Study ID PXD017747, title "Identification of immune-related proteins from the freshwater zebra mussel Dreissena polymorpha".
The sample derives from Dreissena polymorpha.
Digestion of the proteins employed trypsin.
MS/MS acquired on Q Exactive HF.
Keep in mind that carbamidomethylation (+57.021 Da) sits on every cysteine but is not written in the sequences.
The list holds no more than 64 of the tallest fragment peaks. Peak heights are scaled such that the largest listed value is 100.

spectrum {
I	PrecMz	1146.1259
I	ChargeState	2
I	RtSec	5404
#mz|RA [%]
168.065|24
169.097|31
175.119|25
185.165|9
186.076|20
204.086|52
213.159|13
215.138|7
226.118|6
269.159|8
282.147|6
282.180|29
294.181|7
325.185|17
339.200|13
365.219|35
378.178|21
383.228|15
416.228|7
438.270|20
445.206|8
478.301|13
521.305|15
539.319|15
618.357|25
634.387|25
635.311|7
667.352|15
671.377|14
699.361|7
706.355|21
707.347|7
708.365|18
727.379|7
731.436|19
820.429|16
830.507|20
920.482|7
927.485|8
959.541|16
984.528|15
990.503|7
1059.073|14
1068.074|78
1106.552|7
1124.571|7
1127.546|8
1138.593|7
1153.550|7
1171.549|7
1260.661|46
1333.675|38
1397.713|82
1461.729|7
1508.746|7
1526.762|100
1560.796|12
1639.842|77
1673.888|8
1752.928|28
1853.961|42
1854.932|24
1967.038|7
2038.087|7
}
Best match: GVPALTIIEHDWEVITSGVVR - 99%
PTMs: none; Theoretical neutral mass: 2290.2321 Da; Error: +2.2 ppm; Share of listed intensity explained: 66%; Bond coverage: 14 of 20; From protein: Carboxylic ester hydrolase (DPMN_140270, A0A9D4G7A5); Protein positions: 301-321; Neutral mass: 2290.237 Da; Order not shown by the fragments: G1-V2, D11-W12, T16-V20
What each peak is:
175.119 y(1)
618.357 y(6)
731.436 y(7)
830.507 y(8)
959.541 y(9)
1260.661 y(11)
1397.713 y(12)
699.361 y(12)++
1526.762 y(13)
1639.842 y(14)
820.429 y(14)++
1752.928 y(15)
1853.961 y(16)
927.485 y(16)++
1967.038 y(17)
2038.087 y(18)
1068.074 y(19)++
325.185 b(4)
438.270 b(5)
539.319 b(6)
1461.729 b(13)
1560.796 b(14)
1673.888 b(15)
1059.073 b(20)++
1508.746 y(13)-H2O
521.305 b(6)-H2O
634.387 b(7)-H2O
169.097 internal PA
185.165 internal VI-CO
213.159 internal VI
215.138 internal LT
282.180 internal PAL
383.228 internal PALT